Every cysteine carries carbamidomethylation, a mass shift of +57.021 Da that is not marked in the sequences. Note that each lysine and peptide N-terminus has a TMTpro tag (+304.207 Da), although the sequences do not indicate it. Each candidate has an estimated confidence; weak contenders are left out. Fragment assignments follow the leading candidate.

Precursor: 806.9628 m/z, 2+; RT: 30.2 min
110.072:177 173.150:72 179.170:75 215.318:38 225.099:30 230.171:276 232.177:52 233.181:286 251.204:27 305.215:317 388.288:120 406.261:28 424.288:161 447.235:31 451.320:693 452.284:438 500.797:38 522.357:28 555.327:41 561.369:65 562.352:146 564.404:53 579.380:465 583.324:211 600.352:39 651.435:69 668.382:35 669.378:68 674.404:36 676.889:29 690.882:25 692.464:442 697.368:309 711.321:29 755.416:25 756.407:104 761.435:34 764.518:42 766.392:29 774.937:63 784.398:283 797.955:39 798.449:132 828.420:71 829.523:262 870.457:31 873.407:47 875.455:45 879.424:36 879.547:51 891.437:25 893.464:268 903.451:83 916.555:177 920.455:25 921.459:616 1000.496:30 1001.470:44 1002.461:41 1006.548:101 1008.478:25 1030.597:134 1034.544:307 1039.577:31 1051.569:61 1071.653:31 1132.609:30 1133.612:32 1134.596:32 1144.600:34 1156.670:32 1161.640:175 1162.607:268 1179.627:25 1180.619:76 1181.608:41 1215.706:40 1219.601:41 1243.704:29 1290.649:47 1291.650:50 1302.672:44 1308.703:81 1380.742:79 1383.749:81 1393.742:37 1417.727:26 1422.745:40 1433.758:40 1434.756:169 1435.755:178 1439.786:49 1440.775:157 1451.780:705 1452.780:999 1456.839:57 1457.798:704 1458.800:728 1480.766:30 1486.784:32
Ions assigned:
- 451.320: y1+ +K
- 579.380: y2+ +Q
- 692.464: y3+ +L
- 829.523: y4+ +H
- 916.555: y5+ +S
- 1030.597: y6+ +N
- 1161.640: y7+ +M
- 452.284: b1+ +F
- 583.324: b2+ +M
- 697.368: b3+ +N
- 784.398: b4+ +S
- 921.459: b5+ +H
- 1034.544: b6+ +L
- 1162.607: b7+ +Q
- 561.369: y2-H2O+
- 562.352: y2-NH3+
- 766.392: b4-H2O+
- 903.451: b5-H2O+
- 1144.600: b7-H2O+
- 424.288: a1+
- 555.327: a2+
- 669.378: a3+
- 756.407: a4+
- 893.464: a5+
- 1006.548: a6+
- 797.955: precursor-H2O++
- 798.449: precursor-NH3++
- 225.099: internal-SH
- 110.072: Imm-H
- 305.215: whole tag
Possible peptides:
1. FMNSHLQK (99%)
Mods: only the fixed ones; Molecular formula: C60[13C]14H119N15[15N]4O18S; Monoisotopic mass: 1611.9052 Da; Precursor mass error: +3.6 ppm; Backbone bonds with an ion: 7 of 7; Species: Homo sapiens

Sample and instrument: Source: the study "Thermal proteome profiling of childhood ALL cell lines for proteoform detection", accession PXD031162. The sample originates from Homo sapiens. Cells heated 3 min at 8 temperatures (41–63 °C), freeze-thaw lysis, soluble fraction digested with Lys-C/trypsin, TMTpro 16-plex labeled (two cell lines per set), HiRIEF fractionation (pI 3-10), nanoLC C18 on Q Exactive HF, DDA top5 HCD. Sample details: material: cells; health: childhood B cell precursor acute lymphoblastic leukemia; extract: soluble protein after heat treatment; fraction: 57. Proteolysis was carried out with trypsin. Instrument: Q Exactive HF; fragmentation: HCD.